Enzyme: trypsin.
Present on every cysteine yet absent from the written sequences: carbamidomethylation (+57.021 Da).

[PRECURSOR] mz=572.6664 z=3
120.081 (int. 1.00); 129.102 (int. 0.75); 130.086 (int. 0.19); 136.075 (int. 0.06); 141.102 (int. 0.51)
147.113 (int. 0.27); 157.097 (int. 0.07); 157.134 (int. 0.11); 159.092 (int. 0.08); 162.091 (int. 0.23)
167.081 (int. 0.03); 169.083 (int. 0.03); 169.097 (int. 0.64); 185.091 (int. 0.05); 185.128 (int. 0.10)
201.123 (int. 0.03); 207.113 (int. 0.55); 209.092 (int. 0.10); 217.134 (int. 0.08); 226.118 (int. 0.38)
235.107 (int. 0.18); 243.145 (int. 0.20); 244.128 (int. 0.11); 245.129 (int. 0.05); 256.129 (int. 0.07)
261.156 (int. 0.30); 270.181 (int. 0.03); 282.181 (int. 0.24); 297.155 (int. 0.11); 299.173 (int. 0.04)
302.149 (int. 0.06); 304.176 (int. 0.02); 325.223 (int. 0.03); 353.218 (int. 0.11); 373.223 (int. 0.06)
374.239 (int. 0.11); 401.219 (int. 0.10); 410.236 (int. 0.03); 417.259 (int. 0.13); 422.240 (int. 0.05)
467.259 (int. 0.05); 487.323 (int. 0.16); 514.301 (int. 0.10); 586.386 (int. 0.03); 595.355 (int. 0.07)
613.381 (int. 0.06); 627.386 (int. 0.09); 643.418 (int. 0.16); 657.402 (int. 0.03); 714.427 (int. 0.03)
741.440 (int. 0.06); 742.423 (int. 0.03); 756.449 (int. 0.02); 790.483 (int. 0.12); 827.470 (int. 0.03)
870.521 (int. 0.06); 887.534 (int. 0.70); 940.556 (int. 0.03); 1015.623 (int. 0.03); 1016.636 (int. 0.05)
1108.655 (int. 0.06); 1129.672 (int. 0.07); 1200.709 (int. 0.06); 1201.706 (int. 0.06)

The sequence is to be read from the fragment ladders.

The precursor, m/z 572.6664 with charge state 3+, has neutral mass 1714.977 Da.

We read the y series from the C-terminus, starting from water plus a proton (19.018):
y1 147.113: +128.095 = K
y2 261.156: +114.043 = N
y3 374.239: +113.083 = L/I
y4 487.323: +113.084 = L/I
y5 586.386: +99.063 = V
y6 643.418: +57.032 = G
y7 790.483: +147.065 = F
y8 887.534: +97.051 = P
y9 1015.623: +128.089 = K
y10 1129.672: +114.049 = N
y11 1200.709: +71.037 = A
Last y ion to whole peptide (MH+): 515.28 = a gap, not read here

These singly charged ions give only part of the sequence: <gap 515.28>ANKPFGVLLNK. Mass does not tell L from I, so L stands for either.

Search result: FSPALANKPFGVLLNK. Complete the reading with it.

- FSPAL: calculated 515.274, observed 515.28
Peptide mass: 1714.977 Da (calculated).

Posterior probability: 0.99
Marked peaks:
120.081,immonium F
129.102,y1-H2O
130.086,y1-NH3
141.102,int PA-CO
147.113,y1
157.097,int GV
157.134,int AL-CO
167.081,int SP-H2O
169.097,int PA
185.091,int SP
185.128,int AL
207.113,a2
217.134,int PF-CO
235.107,b2
243.145,y2-H2O
244.128,y2-NH3
245.129,int PF
256.129,int SPA
261.156,y2
270.181,int GVL
282.181,int PAL
299.173,int LAN
302.149,int PFG
353.218,int PALA
373.223,int KPF
374.239,y3
401.219,int PFGV
467.259,int PALAN
487.323,y4
514.301,int PFGVL
586.386,y5
595.355,int PALANK
627.386,int PFGVLL
643.418,y6
657.402,y12++
741.440,y14++
790.483,y7
887.534,y8
1015.623,y9
1129.672,y10
1200.709,y11
1201.706,y11 isotope